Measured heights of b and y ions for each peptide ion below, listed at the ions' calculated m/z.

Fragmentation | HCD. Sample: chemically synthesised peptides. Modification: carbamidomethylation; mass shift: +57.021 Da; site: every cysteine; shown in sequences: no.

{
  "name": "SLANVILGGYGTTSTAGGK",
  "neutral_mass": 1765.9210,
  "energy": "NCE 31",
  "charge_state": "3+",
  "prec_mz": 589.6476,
  "Mz": [131.081,147.113,201.123,204.134,261.156,332.193,361.688,386.203,433.241,471.730,485.272,520.273,585.293,598.356,621.320,641.836,691.370,711.440,722.368,748.391,779.389,825.483,942.453,999.474,1056.496,1169.580,1282.664],
  "intensity": [1222,4834,10000,1055,2048,1986,230,1952,756,535,4368,5088,1401,1504,4128,167,311,84,3281,712,6040,2046,1105,262,2203,1509,443],
  "ion": ["y(3)++","y(1)","b(2)","y(2)","y(3)","y(4)","y(8)++","b(4)","y(5)","y(10)++","b(5)","y(6)","y(13)++","b(6)","y(7)","y(14)++","y(15)++","b(7)","y(8)","y(16)++","y(9)","b(9)","y(10)","y(11)","y(12)","y(13)","y(14)"]
}

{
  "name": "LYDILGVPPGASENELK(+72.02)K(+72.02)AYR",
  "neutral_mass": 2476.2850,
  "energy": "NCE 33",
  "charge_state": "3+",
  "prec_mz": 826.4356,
  "Mz": [175.119,277.155,338.182,392.182,405.229,409.219,505.266,583.314,609.336,675.371,774.440,803.907,809.452,852.434,922.536,1051.578,1165.621,1294.664,1452.733,1509.754,1606.807,1703.860],
  "intensity": [1472,245,757,1997,214,790,425,171,1344,254,315,1954,1271,10000,1261,597,789,361,205,535,580,241],
  "ion": ["y(1)","b(2)","y(2)","b(3)","y(5)++","y(3)","b(4)","y(8)++","y(4)","b(6)","b(7)","y(13)++","y(5)","y(14)++","y(6)","y(7)","y(8)","y(9)","y(11)","y(12)","y(13)","y(14)"]
}

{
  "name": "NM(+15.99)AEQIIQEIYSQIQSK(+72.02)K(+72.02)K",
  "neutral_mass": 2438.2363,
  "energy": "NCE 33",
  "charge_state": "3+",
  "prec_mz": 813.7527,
  "Mz": [147.113,262.086,333.123,347.229,381.721,438.263,462.165,545.809,547.345,590.224,627.340,634.377,703.308,762.436,812.433,816.392,875.520,944.451,1003.578,1073.493,1090.610,1186.577,1253.674,1366.758,1495.800,1623.859],
  "intensity": [1842,3364,1526,4988,322,337,2407,147,2993,4595,124,8076,10000,6860,472,4358,6172,1458,2225,4890,7563,1320,7554,1503,801,351],
  "ion": ["y(1)","b(2)","b(3)","y(2)","y(5)++","y(6)++","b(4)","y(8)++","y(3)","b(5)","y(9)++","y(4)","b(6)","y(5)","y(12)++","b(7)","y(6)","b(8)","y(7)","b(9)","y(8)","b(10)","y(9)","y(10)","y(11)","y(12)"]
}